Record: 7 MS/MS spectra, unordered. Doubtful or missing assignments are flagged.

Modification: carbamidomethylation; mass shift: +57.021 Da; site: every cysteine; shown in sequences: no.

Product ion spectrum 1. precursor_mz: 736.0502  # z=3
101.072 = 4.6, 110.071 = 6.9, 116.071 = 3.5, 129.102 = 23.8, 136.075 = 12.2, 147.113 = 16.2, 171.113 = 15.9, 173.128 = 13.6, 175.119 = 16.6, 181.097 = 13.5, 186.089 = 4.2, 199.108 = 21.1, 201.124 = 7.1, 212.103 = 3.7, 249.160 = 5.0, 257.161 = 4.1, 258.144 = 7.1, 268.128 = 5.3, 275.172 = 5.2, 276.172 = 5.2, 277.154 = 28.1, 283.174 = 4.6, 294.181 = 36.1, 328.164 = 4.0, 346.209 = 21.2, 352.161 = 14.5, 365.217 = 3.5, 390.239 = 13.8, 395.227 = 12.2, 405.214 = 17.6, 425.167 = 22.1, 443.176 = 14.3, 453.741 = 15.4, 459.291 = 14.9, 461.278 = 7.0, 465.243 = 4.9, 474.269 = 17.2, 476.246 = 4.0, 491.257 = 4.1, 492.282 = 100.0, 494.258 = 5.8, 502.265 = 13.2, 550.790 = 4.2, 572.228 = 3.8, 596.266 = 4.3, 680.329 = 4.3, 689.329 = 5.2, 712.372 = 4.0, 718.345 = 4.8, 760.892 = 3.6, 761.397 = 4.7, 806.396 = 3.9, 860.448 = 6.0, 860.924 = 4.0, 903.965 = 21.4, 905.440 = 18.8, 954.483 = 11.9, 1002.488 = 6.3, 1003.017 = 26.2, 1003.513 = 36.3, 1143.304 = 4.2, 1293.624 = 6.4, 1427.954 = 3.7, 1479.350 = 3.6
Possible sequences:
* VTPTSQAARPPPPPQSTYPGR with an M+1 precursor	0.90
Backbone bonds with an ion: 9 of 20; Order taken from the database: V1-T2, Q6-A7, A8-P12, P14-Q15, S16-G20
Matched peaks: y1 (175.119); y6 (680.329); y8 (905.440); y9 (1002.488); y14^2 (760.892); y16^2 (860.448); y17^2 (903.965); y18^2 (954.483); y19^2 (1003.017); b2 (201.124); a2 (173.128); Imm-Q (101.072); Imm-Y (136.075); y14^2 M+1 (761.397); y19^2 M+1 (1003.513)

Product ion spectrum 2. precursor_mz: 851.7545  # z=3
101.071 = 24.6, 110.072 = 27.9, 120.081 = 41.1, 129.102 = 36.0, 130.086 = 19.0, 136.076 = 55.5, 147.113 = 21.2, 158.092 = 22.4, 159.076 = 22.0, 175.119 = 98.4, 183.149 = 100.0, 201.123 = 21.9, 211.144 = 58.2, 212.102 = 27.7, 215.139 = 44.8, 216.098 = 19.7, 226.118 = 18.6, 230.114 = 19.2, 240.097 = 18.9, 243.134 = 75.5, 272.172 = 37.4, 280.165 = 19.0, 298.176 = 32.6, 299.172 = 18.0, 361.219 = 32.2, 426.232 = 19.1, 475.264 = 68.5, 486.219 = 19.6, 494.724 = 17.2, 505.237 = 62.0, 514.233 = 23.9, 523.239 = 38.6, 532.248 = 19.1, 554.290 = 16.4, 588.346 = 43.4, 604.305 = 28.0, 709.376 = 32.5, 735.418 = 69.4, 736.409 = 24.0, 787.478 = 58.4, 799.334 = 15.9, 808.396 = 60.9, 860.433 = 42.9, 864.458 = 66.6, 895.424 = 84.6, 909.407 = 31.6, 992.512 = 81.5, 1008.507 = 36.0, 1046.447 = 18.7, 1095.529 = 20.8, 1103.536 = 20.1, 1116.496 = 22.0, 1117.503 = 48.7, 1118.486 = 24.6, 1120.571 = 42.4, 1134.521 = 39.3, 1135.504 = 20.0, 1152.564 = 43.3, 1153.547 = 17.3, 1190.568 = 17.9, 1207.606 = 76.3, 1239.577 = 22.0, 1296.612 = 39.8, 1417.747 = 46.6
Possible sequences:
* QPHGPDTTATGAPLSQQEFLNSVR with an M+2 precursor	0.95
Backbone bonds with an ion: 12 of 23; Order taken from the database: Q1-P2, H3-G11, P13-L14, S22-V23
Matched peaks: y1 (175.119); y3 (361.219); y4 (475.264); y5 (588.346); y6 (735.418); y7 (864.458); y8 (992.512); y9 (1120.571); y10 (1207.606); y10^2 (604.305); y12 (1417.747); y12^2 (709.376); b2 (226.118); b11^2 (532.248); b12 (1134.521); y1-NH3 (158.092); y9-NH3 (1103.536); y10-NH3 (1190.568); b10-H2O^2 (494.724); b11-NH3 (1046.447); b11-H2O^2 (523.239); b12-H2O (1116.496); b12-NH3 (1117.503); a1 (101.071); internal TG (159.076); internal PL-CO (183.149); internal LS (201.123); internal PL (211.144); internal ATG-H2O (212.102); internal SQ (216.098); internal ATG (230.114); internal PLS-H2O (280.165); internal PLS (298.176); internal PLSQ (426.232); internal PDTTA (486.219); internal PLSQQ (554.290); Imm-H (110.072); Imm-F (120.081)

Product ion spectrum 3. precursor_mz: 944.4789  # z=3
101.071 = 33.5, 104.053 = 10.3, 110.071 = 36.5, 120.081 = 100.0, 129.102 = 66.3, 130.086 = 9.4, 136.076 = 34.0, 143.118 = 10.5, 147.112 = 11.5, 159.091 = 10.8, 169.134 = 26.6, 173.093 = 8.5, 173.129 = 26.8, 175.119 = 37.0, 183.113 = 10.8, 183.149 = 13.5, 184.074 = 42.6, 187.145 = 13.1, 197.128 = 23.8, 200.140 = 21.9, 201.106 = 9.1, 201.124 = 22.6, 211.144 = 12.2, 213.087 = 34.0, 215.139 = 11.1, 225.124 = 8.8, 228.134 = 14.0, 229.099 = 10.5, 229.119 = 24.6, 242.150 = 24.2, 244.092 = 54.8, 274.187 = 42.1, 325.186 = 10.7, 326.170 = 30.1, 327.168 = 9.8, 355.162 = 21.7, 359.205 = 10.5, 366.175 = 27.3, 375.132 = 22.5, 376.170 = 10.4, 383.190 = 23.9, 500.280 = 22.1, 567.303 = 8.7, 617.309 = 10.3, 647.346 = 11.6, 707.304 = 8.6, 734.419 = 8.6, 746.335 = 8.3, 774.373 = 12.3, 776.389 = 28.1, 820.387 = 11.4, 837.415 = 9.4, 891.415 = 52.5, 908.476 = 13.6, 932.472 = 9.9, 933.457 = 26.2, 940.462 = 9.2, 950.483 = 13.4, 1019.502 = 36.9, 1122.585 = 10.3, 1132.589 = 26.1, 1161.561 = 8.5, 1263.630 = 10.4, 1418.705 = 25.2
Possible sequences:
* QETIDHLLPMFLQMLKDEFPEVR with an M+2 precursor	0.90
* QETIDHLLPMFLQ(+0.98)MLKDEFPEVR with an M+1 precursor	0.05
Backbone bonds with an ion: 11 of 22; Order taken from the database: Q1-L7, P9-Q13, P20-E21
Matched peaks (best match): y1 (175.119); y2 (274.187); y4 (500.280); y5 (647.346); y6 (776.389); y7 (891.415); y8 (1019.502); y9 (1132.589); y10 (1263.630); y15^2 (940.462); b7 (837.415); b8 (950.483); b6-NH3 (707.304); b7-NH3 (820.387); b8-H2O (932.472); b8-NH3 (933.457); b10-NH3 (1161.561); a1 (101.071); internal PEV (326.170); internal IDH (366.175); internal PMFLQ (617.309); Imm-M (104.053); Imm-H (110.071); Imm-F (120.081)

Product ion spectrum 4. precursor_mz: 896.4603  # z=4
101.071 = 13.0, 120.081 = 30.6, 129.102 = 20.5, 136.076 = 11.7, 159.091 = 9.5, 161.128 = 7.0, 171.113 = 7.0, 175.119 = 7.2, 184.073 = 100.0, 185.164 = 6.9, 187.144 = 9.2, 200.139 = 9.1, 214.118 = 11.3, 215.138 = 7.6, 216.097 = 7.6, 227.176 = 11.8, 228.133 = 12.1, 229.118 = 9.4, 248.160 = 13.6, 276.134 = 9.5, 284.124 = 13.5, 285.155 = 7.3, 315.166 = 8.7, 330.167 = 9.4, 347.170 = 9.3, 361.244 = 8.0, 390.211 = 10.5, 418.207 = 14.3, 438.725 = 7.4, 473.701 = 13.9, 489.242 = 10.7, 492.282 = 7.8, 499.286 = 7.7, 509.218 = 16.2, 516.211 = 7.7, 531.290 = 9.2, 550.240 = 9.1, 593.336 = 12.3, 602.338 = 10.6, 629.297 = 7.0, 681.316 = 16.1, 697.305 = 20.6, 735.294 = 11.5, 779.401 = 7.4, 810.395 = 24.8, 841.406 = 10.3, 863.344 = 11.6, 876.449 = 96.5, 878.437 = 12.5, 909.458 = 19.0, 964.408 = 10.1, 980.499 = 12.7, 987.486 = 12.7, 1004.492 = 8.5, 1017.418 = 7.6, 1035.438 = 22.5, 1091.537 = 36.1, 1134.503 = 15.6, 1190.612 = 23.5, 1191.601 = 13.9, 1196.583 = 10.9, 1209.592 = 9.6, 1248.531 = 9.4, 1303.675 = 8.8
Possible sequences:
* KDMSDSAQTAVNLGSGLIAGFAAAIVSQPADTM(+15.99)LSK with an M+1 precursor	0.55
Matched peaks: y8 (878.437); b7 (735.294); b8 (863.344); b9 (964.408); b10 (1035.438); b11 (1134.503); b12 (1248.531); b13^2 (681.316); y1-H2O (129.102); b9-H2O^2 (473.701); b10-H2O (1017.418); b10-H2O^2 (509.218); a3 (347.170); Imm-Q (101.071); Imm-F (120.081)

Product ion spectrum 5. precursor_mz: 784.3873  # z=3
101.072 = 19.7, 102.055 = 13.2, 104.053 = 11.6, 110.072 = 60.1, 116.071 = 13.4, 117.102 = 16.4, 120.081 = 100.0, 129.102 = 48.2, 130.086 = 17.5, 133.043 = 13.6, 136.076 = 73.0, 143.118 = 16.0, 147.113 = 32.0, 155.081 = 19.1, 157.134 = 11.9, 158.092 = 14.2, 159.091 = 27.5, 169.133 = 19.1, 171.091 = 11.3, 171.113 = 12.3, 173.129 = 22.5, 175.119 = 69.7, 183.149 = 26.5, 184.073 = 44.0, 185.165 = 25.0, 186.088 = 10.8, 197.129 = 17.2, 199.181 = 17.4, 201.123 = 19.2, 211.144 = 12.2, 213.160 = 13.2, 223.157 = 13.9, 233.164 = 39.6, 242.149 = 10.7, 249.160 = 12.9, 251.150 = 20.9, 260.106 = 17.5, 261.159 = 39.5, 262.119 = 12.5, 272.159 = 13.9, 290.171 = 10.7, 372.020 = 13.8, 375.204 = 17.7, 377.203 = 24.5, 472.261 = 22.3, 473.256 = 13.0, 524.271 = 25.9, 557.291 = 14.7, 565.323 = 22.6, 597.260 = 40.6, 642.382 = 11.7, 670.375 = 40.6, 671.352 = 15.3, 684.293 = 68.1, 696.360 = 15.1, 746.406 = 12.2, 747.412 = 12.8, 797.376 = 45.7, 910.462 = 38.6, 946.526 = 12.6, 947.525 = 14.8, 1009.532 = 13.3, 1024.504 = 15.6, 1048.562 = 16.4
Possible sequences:
* VCSLAWHAVESTVLLSGSYDR with an M+1 precursor	0.90
Backbone bonds with an ion: 8 of 20; Order taken from the database: V1-C2, S3-V9, E10-T12, G17-D20
Matched peaks: y1 (175.119); y5 (597.260); y6 (684.293); y7 (797.376); y8 (910.462); y9 (1009.532); b2 (260.106); b9 (1024.504); y1-NH3 (158.092); internal SLA (272.159); Imm-E (102.055); Imm-H (110.072); Imm-C(cam) (133.043); Imm-Y (136.076); Imm-W (159.091)

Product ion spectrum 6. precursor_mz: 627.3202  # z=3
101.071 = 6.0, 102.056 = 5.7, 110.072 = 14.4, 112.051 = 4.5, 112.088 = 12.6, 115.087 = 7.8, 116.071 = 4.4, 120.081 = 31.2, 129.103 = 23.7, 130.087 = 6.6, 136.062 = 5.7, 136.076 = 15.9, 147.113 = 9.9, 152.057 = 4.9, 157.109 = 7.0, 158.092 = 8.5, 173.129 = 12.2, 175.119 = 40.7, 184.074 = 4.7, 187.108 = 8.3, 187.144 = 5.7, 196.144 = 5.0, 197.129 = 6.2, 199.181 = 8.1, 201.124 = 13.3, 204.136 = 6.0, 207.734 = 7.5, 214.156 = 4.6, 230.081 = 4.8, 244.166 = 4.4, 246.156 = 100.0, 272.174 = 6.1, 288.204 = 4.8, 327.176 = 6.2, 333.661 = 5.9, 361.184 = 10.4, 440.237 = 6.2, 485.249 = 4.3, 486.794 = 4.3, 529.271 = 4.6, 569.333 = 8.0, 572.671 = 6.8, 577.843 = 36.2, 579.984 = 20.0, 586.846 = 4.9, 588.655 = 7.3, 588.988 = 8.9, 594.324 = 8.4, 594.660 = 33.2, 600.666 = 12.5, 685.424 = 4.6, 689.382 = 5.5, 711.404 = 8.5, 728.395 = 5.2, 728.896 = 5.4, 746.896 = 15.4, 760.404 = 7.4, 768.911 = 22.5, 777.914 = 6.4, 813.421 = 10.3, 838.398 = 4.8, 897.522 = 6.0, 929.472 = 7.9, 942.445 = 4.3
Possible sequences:
* RTS(+79.97)LIGSRPSLVGDDAR	0.60
* RT(+79.97)SLIGSRPSLVGDDAR	0.15
* RTSLIGS(+79.97)RPSLVGDDAR	0.10
Matched peaks (best match): y1 (175.119); y2 (246.156); y3 (361.184); y9 (929.472); y14^2 (728.395); y1-H2O (157.109); y1-NH3 (158.092); y16-H3PO4^2 (813.421); b3-H3PO4 (327.176); b14-H3PO4^2 (711.404); b15-H3PO4^2 (768.911); precursor-H3PO4^3 (594.660); Imm-R-NH3 (112.088); y14^2 M+1 (728.896)

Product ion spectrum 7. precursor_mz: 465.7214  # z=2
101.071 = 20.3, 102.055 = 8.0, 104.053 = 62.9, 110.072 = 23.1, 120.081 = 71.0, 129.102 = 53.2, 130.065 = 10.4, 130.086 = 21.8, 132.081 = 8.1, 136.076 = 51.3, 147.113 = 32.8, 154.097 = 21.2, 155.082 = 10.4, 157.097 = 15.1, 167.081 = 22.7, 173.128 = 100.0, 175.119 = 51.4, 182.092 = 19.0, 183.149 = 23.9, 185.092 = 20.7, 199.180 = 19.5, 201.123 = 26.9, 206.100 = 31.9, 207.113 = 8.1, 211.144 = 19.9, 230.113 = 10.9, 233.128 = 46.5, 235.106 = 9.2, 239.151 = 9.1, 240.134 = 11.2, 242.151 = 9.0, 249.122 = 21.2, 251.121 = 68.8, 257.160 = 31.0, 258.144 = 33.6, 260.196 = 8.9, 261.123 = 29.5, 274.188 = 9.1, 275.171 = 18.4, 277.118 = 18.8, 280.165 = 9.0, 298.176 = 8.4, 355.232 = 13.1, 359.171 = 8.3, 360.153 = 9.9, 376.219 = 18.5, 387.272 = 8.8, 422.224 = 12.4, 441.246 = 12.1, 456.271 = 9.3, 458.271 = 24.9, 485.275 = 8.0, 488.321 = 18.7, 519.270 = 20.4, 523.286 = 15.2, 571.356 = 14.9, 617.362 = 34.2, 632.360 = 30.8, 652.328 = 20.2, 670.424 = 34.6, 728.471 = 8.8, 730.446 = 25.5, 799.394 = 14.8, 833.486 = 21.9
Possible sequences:
* MFEFTQK	0.98
Precursor mass error: -3.7 ppm; Backbone bonds with an ion: 6 of 6; Order taken from the database: none
Matched peaks: y1 (147.113); y2 (275.171); y3 (376.219); y4 (523.286); y5 (652.328); y6 (799.394); y1-H2O (129.102); y1-NH3 (130.086); y2-H2O (257.160); y2-NH3 (258.144); a2 (251.121); Imm-Q (101.071); Imm-E (102.055); Imm-M (104.053); Imm-F (120.081)

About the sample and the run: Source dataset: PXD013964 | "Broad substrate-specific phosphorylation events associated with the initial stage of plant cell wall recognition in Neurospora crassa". This one is from Neurospora crassa. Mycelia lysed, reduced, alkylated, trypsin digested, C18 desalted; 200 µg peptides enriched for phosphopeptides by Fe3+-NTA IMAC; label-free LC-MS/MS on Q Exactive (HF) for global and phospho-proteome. Digest: trypsin.